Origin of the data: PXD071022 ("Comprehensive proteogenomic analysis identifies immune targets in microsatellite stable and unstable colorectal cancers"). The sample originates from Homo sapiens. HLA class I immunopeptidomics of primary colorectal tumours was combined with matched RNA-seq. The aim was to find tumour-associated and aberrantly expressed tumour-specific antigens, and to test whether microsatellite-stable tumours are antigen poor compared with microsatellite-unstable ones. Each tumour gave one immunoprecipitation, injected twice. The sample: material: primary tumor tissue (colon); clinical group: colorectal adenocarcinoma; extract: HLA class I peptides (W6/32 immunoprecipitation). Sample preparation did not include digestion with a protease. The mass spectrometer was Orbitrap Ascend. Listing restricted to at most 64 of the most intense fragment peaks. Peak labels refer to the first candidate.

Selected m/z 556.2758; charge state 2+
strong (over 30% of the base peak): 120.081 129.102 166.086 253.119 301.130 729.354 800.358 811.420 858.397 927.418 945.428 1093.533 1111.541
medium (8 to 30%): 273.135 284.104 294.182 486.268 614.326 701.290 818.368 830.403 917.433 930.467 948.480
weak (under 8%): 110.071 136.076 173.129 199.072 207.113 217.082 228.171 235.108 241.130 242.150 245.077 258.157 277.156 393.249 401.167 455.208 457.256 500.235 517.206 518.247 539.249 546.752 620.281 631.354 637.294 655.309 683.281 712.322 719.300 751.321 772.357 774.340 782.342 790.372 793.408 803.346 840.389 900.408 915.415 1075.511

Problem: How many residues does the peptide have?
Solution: Residues: 9.

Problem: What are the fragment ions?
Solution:
mz,ion
1111.541,parent
120.081,immonium F
166.086,y1
301.130,b2
800.358,b7-H2O
811.420,y7
818.368,b7
294.182,y2
948.480,y8
701.290,b6-H2O
930.467,y8-H2O
273.135,a2
110.071,immonium H
790.372,a7
719.300,b6
136.076,immonium Y
277.156,y2-NH3
517.206,b4
393.249,y3
793.408,y7-H2O

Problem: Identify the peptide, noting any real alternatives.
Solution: YHTDTTVKF
Confidence: 0.99

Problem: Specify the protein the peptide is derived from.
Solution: DNA topoisomerase 2-alpha (TOP2A, P11388), residues 960 to 968 (other genes whose proteins hold it: 1).

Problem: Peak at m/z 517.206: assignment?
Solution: The ion b4 accounts for m/z 517.206: the first 4 residues (YHTD), charge 1+.

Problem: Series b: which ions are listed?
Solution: b2, b4, b6 and b7.